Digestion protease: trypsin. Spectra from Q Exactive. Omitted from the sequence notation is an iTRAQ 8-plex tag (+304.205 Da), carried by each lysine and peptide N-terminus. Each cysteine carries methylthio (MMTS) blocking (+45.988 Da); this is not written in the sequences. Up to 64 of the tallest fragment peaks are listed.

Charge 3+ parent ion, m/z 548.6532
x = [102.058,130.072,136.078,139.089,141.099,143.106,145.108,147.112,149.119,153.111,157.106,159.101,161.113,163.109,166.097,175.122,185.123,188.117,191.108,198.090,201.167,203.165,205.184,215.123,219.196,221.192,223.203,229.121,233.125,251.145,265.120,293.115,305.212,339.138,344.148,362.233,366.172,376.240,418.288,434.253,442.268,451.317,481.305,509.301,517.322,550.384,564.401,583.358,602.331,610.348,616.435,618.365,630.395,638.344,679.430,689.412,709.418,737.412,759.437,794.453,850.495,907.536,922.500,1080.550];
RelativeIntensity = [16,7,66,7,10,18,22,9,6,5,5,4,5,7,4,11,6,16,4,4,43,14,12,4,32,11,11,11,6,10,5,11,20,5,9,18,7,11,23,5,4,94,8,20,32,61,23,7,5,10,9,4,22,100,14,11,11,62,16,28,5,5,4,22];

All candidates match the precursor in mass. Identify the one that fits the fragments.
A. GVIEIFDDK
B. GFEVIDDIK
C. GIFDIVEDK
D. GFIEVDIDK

B, GFEVIDDIK.

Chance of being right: 0.99
Annotated peaks: 305.212 is cleaved tag | 362.233 is b1+ | 451.317 is y1+ | 481.305 is a2+ | 509.301 is b2+ | 564.401 is y2+ | 610.348 is a3+ | 638.344 is b3+ | 679.430 is y3+ | 709.418 is a4+ | 737.412 is b4+ | 794.453 is y4+ | 850.495 is b5+ | 907.536 is y5+ | 1080.550 is b7+